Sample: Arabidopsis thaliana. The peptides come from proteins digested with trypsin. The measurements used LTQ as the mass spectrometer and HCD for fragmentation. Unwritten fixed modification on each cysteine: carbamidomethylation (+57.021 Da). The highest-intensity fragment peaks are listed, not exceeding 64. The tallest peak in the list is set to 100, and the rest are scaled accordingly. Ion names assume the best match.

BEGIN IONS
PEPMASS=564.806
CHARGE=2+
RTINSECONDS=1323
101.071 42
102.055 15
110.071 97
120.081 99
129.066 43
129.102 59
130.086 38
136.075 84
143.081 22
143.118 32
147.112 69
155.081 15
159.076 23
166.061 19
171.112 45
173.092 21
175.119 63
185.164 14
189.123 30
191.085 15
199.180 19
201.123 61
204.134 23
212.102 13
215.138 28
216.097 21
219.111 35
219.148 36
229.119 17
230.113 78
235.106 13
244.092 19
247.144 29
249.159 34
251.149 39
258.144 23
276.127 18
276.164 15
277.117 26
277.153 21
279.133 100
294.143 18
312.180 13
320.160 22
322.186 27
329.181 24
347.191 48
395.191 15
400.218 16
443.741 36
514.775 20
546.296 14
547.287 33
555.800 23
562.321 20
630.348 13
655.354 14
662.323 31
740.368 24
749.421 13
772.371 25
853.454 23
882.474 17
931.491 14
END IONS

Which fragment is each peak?
a1 at 102.06, immonium H at 110.07, immonium F at 120.08, y1-H2O at 129.10, y1-NH3 at 130.09, y1 at 147.11, a2 at 215.14, y2-H2O at 258.14, y7++ at 443.74, precursor-H2O++ at 555.80, b6 at 740.37, y6 at 749.42, b7 at 853.45

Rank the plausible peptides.
ELHNVFIEK
Conf.: 99%
Alternative assignments: none